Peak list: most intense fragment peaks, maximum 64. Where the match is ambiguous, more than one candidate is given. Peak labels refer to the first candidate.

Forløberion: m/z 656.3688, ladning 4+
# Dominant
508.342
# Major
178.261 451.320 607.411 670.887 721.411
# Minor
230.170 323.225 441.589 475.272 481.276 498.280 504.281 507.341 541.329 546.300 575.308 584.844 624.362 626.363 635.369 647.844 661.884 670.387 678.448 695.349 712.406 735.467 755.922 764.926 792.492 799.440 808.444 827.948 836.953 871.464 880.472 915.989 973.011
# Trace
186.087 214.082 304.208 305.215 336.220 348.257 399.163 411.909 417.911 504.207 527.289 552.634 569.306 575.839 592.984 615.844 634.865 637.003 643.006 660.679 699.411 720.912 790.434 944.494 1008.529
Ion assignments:
- 508.342: y2
- 670.887: b8++
- 721.411: b9++
- 607.411: y3
- 451.320: y1
- 635.369: b7++
- 764.926: b10++
- 871.464: b13-H2O++
- 755.922: b10-H2O++
- 792.492: y6
- 836.953: b12++
- 973.011: b16++
- 799.440: b11-H2O++
- 712.406: b9-H2O++
- 626.363: b7-H2O++
- 880.472: b13++
- 661.884: b8-H2O++
- 808.444: b11++
- 678.448: y4
- 735.467: y5
- 584.844: b6++
- 915.989: b14++
- 827.948: b12-H2O++
- 541.329: b5++
- 575.839: b6-H2O++
- 305.215: intact tag
- 186.087: int AGG
- 1008.529: b17++
- 944.494: b15++
- 304.208: y3++
Top candidate: [TMTpro]-K[TMTpro]EGTGSTATSSGSAGGAVGK[TMTpro]
Match confidence: secure, 99%
Mass error: +0.7 ppm | Intensity explained: 69% | Precursor neutral mass: 2621.446 Da | Order not shown by the fragments: K1-G5

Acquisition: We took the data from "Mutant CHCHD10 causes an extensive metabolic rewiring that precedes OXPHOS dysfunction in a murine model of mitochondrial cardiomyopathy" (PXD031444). This one is from Mus musculus. Conditions of this sample: material: heart. Digested with trypsin. The spectra come from Orbitrap Fusion Lumos, and fragmentation was by HCD.